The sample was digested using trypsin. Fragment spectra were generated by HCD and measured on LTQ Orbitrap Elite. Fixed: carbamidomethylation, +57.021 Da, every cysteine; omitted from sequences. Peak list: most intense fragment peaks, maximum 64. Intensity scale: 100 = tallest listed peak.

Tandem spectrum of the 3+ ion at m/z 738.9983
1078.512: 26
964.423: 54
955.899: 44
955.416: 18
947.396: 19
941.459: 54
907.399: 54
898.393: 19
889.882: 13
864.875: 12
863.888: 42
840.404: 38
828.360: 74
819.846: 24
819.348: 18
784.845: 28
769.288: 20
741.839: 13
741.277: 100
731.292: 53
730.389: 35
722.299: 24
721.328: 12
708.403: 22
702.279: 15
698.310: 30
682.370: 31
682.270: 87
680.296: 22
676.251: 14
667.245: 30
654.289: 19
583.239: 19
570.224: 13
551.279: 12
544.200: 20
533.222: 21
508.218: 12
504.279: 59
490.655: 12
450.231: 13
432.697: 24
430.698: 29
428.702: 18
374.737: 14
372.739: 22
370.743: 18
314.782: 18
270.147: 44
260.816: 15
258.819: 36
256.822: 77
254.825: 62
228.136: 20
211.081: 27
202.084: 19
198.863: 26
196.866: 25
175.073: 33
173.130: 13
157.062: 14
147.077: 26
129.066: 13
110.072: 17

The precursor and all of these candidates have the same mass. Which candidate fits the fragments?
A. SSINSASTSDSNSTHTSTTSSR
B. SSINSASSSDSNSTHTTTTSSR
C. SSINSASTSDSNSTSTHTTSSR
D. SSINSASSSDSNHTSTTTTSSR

D = SSINSASSSDSNHTSTTTTSSR. Matched b and y ions per candidate: 8 for A, 9 for B, 8 for C and 11 for D.

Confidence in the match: firm, 99%
Fragment annotation:
110.072 H immonium
147.077 a2
157.062 b2-H2O
175.073 b2
270.147 b3-H2O
450.231 y4
551.279 y5
784.845 y15(2+)
819.348 y16-H2O(2+)
819.846 y16-NH3(2+)
828.360 y16(2+)
840.404 y8
863.888 y17(2+)
898.393 y18-H2O(2+)
907.399 y18(2+)
941.459 y9
955.416 y19-H2O(2+)
955.899 y19-NH3(2+)
964.423 y19(2+)
1078.512 y10